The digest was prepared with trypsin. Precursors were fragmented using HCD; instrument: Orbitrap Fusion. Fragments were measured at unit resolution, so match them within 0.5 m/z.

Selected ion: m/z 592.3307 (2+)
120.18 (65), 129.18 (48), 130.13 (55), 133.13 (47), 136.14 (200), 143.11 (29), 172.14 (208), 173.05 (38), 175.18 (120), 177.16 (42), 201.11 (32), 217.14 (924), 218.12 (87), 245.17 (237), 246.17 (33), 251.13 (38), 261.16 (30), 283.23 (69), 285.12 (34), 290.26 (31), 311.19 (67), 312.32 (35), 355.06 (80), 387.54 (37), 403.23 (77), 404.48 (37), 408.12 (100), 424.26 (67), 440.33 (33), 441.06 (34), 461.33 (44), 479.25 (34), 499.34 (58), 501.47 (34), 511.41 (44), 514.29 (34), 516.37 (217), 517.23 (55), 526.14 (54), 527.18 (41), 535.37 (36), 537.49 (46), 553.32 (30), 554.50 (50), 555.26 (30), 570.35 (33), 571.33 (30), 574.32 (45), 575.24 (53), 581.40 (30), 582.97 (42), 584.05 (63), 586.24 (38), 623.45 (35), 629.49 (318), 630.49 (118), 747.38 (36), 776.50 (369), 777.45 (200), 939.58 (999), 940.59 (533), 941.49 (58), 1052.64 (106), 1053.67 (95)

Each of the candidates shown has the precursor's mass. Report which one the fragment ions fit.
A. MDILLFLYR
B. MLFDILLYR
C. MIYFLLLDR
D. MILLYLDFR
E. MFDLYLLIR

Answer: C, MIYFLLLDR.

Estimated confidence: almost certain
Peak assignments: 120.18 imm F | 136.14 imm Y | 175.18 y1 | 217.14 a2 | 245.17 b2 | 290.26 y2 | 403.23 y3 | 408.12 b3 | 499.34 y4-NH3 | 516.37 y4 | 517.23 y4 iso1 | 555.26 b4 | 629.49 y5 | 630.49 y5 iso1 | 776.50 y6 | 777.45 y6 iso1 | 939.58 y7 | 940.59 y7 iso1 | 1052.64 y8